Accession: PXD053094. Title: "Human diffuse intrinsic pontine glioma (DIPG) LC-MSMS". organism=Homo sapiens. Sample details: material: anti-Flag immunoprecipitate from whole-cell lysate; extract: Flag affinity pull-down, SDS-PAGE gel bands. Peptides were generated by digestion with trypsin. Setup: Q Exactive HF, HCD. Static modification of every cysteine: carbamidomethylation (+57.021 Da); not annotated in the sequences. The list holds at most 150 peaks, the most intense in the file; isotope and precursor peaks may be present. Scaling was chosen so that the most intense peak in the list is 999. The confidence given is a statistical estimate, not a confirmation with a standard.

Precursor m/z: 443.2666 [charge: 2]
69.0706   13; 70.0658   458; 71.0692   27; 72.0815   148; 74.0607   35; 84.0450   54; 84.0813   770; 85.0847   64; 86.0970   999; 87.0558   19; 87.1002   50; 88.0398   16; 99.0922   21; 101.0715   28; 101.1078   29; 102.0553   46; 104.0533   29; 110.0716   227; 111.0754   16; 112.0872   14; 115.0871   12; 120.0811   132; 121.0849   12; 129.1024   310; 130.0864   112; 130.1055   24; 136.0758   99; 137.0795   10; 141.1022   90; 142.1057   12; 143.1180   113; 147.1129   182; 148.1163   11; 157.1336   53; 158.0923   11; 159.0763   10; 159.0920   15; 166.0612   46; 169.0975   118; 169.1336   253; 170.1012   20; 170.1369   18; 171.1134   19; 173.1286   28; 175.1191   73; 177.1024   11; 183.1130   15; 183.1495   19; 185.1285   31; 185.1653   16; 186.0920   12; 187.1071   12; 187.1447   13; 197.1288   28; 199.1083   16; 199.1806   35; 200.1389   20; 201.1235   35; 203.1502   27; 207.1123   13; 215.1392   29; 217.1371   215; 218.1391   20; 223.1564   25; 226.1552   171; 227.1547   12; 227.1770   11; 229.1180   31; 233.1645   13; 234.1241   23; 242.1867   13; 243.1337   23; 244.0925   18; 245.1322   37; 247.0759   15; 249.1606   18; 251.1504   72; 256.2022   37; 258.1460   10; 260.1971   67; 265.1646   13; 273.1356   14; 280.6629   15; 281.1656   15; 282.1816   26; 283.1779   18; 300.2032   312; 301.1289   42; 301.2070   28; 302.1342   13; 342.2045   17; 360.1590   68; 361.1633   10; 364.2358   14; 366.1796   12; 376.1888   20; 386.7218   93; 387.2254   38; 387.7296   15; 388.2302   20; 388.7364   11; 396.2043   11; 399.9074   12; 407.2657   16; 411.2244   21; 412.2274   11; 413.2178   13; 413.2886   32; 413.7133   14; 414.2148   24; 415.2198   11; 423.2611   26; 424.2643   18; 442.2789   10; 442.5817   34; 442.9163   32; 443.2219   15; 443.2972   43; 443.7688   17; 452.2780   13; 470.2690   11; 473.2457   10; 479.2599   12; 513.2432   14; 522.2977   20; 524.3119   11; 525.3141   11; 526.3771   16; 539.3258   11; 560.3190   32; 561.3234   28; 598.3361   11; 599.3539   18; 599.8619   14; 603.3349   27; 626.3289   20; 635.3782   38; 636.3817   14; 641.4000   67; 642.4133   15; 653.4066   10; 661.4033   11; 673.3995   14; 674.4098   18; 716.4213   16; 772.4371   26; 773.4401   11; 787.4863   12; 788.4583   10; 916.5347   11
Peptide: IHLDFLK [high, 99%]
Precursor error: +7.5 ppm | Intensity explained: 45% | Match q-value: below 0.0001 | From protein: Platelet-derived growth factor receptor alpha (PDGFRA, P16234) | Protein positions: 965-971 | Precursor neutral mass: 884.519 Da | Residues whose order the peaks leave open: none
Peak labels: y1 +K at 147.1129, y2 +L at 260.1971, y3 +F at 407.2657, y4 +D at 522.2977, y5 +L at 635.3782, y6 +H at 772.4371, y6^2 at 386.7218, b2 +IH at 251.1504, b3 +L at 364.2358, b4 +D at 479.2599, b5 +F at 626.3289, y1-H2O at 129.1024, y1-NH3 at 130.0864, y2-H2O at 242.1867, a2 at 223.1564, a5 at 598.3361, internal-HLD at 366.1796, internal-LDF at 376.1888, internal-HLDF at 513.2432, imm. K-NH3 at 84.0813, imm. L/I at 86.0970, imm. D at 88.0398, imm. K at 101.1078, imm. H at 110.0716, imm. F at 120.0811, imm. K-NH3 isotope at 85.0847, imm. L/I isotope at 87.1002, imm. H isotope at 111.0754, imm. F isotope at 121.0849, y1-H2O isotope at 130.1055, y1 isotope at 148.1163, y6^2 isotope at 387.2254, y6^2 2nd isotope at 387.7296, y5 isotope at 636.3817, y6 isotope at 773.4401